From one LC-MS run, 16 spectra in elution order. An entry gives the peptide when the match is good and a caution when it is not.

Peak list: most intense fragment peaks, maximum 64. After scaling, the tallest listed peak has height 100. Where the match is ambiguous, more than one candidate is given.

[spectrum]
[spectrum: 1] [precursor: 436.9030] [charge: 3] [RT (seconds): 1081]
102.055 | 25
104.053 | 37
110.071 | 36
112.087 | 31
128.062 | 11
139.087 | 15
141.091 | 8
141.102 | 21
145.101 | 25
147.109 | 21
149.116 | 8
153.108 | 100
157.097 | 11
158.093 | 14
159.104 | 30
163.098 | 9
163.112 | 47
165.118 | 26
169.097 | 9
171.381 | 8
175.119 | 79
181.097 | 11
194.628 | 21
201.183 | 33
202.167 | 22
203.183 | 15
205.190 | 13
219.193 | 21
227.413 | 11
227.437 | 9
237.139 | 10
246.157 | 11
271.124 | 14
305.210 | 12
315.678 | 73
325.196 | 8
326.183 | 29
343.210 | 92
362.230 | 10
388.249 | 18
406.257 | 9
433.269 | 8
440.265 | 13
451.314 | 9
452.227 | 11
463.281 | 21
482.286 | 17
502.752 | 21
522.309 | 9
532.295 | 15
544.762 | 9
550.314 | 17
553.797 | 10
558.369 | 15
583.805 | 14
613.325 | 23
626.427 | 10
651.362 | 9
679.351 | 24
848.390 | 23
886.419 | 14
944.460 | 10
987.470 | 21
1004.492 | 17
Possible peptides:
* (itraq8)-TGSEMRPAR (98%)
Formula: C46[13C]7H93N18[15N]O17S; Error: -3.9 ppm; Explained intensity: 42%; Cleavages seen: 7 of 8; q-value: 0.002; Measured neutral mass: 1307.687 Da
Peak labels: 175.12 (y1); 246.16 (y2); 343.21 (y3); 315.68 (y5^2); 452.23 (y8^2); 406.26 (b1); 463.28 (b2); 550.31 (b3); 679.35 (b4); 158.09 (y1-17); 325.20 (y3-18); 326.18 (y3-17); 482.29 (y4-17); 613.33 (y5-17); 886.42 (y8-17); 532.30 (b3-18); 651.36 (a4); 102.06 (immonium E); 104.05 (immonium M); 112.09 (immonium R-17); 305.21 (intact tag)

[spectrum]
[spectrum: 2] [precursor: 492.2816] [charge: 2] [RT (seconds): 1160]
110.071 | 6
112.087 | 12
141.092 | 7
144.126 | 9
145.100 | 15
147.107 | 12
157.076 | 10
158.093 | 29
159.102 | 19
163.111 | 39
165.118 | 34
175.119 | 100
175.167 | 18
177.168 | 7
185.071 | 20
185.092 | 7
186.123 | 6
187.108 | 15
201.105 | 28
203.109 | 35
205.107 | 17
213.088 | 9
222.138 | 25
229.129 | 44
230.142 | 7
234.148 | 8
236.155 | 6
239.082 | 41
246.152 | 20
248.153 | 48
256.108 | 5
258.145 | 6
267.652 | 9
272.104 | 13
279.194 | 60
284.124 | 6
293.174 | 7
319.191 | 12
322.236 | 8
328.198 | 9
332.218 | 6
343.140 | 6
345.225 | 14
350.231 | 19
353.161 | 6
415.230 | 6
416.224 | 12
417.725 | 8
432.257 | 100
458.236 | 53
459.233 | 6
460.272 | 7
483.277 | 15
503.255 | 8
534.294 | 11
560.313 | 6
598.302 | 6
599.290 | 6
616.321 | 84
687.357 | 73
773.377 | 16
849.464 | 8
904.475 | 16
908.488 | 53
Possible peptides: not identified
Measured neutral mass: 982.549 Da

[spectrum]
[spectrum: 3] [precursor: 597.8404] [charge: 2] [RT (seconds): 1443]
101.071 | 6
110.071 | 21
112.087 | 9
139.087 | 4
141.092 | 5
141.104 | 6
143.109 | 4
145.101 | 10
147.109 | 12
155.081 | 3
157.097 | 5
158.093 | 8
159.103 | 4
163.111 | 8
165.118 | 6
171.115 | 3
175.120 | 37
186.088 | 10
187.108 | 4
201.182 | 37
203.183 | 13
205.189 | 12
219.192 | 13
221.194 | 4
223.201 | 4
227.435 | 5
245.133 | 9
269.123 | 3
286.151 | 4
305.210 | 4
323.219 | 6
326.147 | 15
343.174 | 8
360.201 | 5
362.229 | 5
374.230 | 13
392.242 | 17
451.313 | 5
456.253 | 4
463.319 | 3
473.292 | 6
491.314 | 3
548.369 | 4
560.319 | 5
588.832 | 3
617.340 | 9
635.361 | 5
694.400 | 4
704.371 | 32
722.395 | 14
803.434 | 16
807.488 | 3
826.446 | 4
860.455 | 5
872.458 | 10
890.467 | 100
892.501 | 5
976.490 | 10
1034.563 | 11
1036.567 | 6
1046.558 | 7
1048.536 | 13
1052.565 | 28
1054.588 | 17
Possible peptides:
* (itraq8)-VSSSGLGQR (70%)
* (itraq8)-SVSSGLGQR (10%)
* something unlisted (20%)
The peaks leave doubt about the order of one residue pair.
Measured neutral mass: 1193.666 Da
Peak labels (best match): 175.12 (y1); 360.20 (y3); 473.29 (y4); 617.34 (y6); 704.37 (y7); 491.31 (b2); 722.40 (b5); 892.50 (b7); 158.09 (y1-17); 286.15 (y2-17); 343.17 (y3-17); 456.25 (y4-17); 463.32 (a2); 588.83 (p-18^2); 101.07 (immonium Q); 112.09 (immonium R-17)

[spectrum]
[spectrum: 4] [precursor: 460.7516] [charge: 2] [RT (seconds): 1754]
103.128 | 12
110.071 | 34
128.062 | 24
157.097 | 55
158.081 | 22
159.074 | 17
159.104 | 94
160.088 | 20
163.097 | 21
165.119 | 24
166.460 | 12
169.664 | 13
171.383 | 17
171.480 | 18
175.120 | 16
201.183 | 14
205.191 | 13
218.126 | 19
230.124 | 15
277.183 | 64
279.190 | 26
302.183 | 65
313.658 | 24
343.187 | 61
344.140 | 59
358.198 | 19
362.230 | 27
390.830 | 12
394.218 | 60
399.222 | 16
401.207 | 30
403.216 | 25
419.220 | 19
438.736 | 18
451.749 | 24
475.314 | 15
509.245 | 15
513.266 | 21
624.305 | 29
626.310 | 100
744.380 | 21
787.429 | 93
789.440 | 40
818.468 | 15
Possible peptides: unknown
Measured neutral mass: 919.489 Da

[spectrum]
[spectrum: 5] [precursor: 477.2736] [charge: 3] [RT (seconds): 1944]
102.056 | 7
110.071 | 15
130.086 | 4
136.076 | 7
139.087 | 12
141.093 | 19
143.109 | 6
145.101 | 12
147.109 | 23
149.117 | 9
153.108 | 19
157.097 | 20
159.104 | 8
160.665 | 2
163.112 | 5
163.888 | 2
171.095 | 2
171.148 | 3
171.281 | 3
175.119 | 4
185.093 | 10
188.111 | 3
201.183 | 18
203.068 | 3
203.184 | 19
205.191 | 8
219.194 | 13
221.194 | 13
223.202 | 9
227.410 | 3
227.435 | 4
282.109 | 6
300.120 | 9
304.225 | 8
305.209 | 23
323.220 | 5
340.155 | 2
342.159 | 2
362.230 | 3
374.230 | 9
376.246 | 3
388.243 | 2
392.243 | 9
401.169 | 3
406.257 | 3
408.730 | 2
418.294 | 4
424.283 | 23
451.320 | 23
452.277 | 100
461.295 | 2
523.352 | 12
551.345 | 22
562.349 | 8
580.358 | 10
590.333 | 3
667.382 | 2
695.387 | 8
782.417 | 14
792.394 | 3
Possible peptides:
* (itraq8)-FVPSDEK(itraq8) (95%)
Formula: C51[13C]14H104N14[15N]2O19; Error: -5.9 ppm; Explained intensity: 44%; Cleavages seen: 6 of 6; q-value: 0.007; Measured neutral mass: 1428.799 Da
Peak labels: 451.32 (y1); 580.36 (y2); 695.39 (y3); 782.42 (y4); 452.28 (b1); 551.35 (b2); 562.35 (y2-18); 424.28 (a1); 523.35 (a2); 282.11 (internal-PSD-18); 300.12 (internal-PSD); 102.06 (immonium E); 305.21 (intact tag)

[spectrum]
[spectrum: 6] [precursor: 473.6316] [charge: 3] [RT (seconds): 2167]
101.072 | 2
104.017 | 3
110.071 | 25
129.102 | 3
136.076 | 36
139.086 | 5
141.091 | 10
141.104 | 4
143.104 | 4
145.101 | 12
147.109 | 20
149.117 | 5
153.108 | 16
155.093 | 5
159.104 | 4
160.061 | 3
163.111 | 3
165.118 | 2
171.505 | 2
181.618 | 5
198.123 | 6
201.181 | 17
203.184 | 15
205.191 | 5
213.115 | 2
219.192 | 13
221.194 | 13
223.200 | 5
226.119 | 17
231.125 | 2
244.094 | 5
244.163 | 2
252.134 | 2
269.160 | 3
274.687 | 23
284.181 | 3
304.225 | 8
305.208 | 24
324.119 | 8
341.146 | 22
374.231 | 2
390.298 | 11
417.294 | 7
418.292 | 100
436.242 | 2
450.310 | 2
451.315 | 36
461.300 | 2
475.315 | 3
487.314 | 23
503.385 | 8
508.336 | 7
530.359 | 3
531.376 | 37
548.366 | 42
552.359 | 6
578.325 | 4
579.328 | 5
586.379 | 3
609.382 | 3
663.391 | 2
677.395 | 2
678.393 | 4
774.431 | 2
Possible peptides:
* (itraq8)-LLPQDPK(itraq8) (55%)
* something unlisted (45%)
Measured neutral mass: 1417.873 Da
Peak labels: 451.32 (y1); 548.37 (y2); 274.69 (y2^2); 663.39 (y3); 418.29 (b1); 531.38 (b2); 530.36 (y2-18); 436.24 (y5-17^2); 390.30 (a1); 503.39 (a2); 101.07 (immonium Q); 305.21 (intact tag)

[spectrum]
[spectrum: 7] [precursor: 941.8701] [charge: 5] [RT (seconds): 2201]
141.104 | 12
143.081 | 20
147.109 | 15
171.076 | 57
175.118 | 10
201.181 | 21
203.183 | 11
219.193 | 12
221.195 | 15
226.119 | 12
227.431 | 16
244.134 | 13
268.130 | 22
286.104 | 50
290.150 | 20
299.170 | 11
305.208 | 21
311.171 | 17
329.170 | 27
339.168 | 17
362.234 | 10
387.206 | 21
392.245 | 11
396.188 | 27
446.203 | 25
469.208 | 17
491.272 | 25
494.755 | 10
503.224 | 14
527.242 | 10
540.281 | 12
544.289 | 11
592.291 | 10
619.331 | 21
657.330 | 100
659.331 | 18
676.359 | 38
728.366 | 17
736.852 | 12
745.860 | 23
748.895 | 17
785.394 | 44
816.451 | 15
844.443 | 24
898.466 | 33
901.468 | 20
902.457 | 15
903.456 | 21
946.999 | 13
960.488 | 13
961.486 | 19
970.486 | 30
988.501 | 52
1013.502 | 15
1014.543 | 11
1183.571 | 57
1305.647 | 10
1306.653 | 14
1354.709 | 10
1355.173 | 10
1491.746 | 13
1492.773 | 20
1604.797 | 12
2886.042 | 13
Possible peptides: unknown
Measured neutral mass: 4704.314 Da

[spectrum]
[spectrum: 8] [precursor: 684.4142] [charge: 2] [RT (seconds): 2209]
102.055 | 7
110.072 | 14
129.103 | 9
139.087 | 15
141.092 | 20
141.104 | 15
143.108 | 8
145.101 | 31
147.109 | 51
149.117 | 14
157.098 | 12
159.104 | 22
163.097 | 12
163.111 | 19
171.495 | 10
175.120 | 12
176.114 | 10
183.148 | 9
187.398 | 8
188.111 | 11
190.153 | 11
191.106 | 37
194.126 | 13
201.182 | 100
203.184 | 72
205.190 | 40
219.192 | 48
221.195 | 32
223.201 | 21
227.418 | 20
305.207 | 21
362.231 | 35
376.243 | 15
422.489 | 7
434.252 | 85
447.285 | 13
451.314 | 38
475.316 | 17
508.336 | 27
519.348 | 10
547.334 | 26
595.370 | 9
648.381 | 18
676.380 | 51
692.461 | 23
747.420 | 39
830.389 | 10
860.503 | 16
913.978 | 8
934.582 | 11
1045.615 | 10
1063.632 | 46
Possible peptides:
* (itraq8)-ELEALGK(itraq8) (85%)
* something unlisted (15%)
Formula: C47[13C]14H106N14[15N]2O18; Error: -10.4 ppm; Explained intensity: 28%; Cleavages seen: 6 of 6; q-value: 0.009; Measured neutral mass: 1366.814 Da
Peak labels: 451.31 (y1); 508.34 (y2); 692.46 (y4); 934.58 (y6); 434.25 (b1); 547.33 (b2); 676.38 (b3); 747.42 (b4); 860.50 (b5); 519.35 (a2); 648.38 (a3); 102.06 (immonium E)

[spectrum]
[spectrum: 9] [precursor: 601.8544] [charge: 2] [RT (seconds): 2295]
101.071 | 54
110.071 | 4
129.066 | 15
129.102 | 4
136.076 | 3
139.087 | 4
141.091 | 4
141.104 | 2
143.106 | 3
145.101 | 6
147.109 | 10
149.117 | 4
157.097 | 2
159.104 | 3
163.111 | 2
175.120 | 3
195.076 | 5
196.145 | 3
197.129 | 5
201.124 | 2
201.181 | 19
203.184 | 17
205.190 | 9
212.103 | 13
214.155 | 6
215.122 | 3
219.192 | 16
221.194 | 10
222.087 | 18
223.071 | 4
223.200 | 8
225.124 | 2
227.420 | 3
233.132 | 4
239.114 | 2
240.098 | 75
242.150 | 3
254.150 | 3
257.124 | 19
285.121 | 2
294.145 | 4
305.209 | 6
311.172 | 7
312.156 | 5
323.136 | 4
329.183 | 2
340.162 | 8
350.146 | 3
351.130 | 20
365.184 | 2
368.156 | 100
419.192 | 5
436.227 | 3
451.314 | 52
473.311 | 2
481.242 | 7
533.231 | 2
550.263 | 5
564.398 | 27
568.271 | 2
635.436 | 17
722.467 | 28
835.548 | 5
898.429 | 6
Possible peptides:
* (ac)-AAAPAGSALK(itraq8) (45%)
* something unlisted (55%)
Measured neutral mass: 1201.694 Da
Peak labels: 451.31 (y1); 564.40 (y2); 635.44 (y3); 722.47 (y4); 481.24 (b6); 568.27 (b7); 550.26 (b7-18); 157.10 (a2); 311.17 (internal-AAPA); 329.18 (internal-GSAL); 305.21 (intact tag)

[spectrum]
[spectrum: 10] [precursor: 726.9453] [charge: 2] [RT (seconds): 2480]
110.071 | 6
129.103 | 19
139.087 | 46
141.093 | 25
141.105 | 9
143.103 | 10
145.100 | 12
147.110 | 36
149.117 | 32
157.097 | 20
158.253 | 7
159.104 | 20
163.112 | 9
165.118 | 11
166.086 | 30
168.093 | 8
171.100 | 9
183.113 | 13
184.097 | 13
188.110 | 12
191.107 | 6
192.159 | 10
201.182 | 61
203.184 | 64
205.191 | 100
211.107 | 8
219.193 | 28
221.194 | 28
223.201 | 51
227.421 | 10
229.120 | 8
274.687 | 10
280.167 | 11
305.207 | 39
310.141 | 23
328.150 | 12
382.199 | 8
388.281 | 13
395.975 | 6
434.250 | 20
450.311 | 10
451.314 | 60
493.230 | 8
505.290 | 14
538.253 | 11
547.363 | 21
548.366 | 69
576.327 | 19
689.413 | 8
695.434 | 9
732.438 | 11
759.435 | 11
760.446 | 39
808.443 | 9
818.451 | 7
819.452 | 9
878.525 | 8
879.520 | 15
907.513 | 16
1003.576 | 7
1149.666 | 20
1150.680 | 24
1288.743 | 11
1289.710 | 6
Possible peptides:
* (itraq8)-EAAIEALK(itraq8) (65%)
* something unlisted (35%)
Measured neutral mass: 1451.876 Da
Peak labels: 451.31 (y1); 434.25 (b1); 505.29 (b2); 576.33 (b3); 689.41 (b4); 818.45 (b5); 547.36 (y2-17)

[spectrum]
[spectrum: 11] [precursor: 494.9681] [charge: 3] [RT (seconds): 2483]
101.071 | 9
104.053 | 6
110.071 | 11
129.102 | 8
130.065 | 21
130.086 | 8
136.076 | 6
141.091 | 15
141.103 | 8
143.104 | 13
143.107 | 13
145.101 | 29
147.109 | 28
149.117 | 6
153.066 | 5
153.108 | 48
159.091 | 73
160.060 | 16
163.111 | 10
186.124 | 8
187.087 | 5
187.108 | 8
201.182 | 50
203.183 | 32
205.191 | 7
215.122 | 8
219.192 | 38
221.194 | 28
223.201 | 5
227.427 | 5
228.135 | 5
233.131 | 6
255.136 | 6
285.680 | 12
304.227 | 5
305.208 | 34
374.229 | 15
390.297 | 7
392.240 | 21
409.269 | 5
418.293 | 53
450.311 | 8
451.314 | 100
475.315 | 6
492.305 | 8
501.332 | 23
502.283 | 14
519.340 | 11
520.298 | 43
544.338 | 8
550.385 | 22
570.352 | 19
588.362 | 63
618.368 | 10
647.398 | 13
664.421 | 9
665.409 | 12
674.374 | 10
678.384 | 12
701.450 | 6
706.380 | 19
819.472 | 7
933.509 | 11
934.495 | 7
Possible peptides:
* (itraq8)-LQC(cam)INVK(itraq8) (75%)
* something unlisted (25%)
Measured neutral mass: 1481.882 Da
Peak labels: 451.31 (y1); 550.39 (y2); 664.42 (y3); 418.29 (b1); 706.38 (b3); 819.47 (b4); 933.51 (b5); 647.40 (y3-17); 390.30 (a1); 678.38 (a3); 101.07 (immonium Q); 305.21 (intact tag)

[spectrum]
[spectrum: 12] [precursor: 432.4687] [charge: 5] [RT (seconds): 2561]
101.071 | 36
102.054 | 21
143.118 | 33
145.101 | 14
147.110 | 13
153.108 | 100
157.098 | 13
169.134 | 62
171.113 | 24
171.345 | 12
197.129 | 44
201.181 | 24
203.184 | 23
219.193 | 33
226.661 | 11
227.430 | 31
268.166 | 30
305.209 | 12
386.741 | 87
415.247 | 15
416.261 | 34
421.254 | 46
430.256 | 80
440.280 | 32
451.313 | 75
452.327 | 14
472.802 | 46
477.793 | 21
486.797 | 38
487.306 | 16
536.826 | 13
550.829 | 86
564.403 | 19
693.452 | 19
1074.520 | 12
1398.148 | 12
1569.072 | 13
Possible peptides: unknown
Measured neutral mass: 2157.307 Da

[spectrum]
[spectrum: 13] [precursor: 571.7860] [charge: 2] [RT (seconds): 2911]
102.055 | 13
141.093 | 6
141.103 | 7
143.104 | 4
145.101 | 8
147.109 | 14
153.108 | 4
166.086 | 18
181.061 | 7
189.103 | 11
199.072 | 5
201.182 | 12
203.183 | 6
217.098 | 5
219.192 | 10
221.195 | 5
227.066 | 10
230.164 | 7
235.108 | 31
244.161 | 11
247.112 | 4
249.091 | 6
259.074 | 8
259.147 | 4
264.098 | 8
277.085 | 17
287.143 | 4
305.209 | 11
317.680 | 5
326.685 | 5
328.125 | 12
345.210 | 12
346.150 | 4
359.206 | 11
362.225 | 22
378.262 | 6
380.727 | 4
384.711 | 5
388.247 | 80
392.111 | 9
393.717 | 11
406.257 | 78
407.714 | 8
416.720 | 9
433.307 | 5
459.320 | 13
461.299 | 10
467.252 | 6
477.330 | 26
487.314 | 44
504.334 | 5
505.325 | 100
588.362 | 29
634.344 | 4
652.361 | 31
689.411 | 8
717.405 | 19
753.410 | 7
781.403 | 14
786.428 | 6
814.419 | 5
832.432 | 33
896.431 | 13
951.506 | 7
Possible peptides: no reliable match
Measured neutral mass: 1141.557 Da

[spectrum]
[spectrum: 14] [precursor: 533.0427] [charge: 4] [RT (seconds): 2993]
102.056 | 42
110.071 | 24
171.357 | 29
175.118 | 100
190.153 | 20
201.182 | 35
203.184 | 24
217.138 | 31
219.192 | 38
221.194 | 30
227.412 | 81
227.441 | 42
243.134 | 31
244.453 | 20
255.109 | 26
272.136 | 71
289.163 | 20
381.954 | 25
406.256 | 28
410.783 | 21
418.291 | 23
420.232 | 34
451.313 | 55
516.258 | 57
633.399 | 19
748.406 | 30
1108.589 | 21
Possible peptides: none found
Measured neutral mass: 2128.142 Da

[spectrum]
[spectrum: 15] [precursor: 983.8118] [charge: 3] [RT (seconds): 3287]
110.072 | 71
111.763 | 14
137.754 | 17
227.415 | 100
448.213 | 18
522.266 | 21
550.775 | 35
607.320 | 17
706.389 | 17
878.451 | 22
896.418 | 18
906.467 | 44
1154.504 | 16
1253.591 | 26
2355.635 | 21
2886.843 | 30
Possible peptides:
* (itraq8)-QLC(cam)AEHGISPEGIVEEFATEGTDR (90%)
Formula: C118[13C]7H197N34[15N]O45S; Error: +0.2 ppm; Explained intensity: 53%; Cleavages seen: 8 of 23; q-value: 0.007; Measured neutral mass: 2948.414 Da
Peak labels: 448.21 (y4); 896.42 (y8); 1154.50 (y10); 706.39 (b3); 906.47 (b5); 522.27 (b6^2); 550.78 (b7^2); 607.32 (b8^2); 110.07 (immonium H)

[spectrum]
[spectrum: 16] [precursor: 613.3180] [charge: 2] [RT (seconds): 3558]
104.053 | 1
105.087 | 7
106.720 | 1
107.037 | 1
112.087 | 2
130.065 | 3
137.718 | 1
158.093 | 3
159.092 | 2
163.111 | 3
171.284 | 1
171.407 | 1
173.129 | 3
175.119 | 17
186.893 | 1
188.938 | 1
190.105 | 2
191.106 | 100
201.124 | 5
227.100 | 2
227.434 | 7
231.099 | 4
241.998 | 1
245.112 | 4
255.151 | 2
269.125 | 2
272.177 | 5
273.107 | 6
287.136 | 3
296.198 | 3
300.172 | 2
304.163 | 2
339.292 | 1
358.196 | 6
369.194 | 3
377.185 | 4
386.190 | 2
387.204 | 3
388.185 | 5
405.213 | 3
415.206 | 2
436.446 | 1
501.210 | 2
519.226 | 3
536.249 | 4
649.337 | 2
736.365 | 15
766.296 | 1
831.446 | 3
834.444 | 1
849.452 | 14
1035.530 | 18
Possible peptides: unknown
Measured neutral mass: 1224.621 Da

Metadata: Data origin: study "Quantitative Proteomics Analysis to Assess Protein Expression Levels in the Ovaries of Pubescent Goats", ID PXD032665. The biological source of the sample is Capra hircus. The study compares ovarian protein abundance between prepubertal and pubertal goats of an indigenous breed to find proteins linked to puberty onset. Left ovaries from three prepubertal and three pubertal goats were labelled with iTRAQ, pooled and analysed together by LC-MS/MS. The sample: strain: Anhui white goat; material: ovary; itraq mix: prepubertal and pubertal ovaries. Protein digestion was performed with trypsin. Recorded on Q Exactive HF.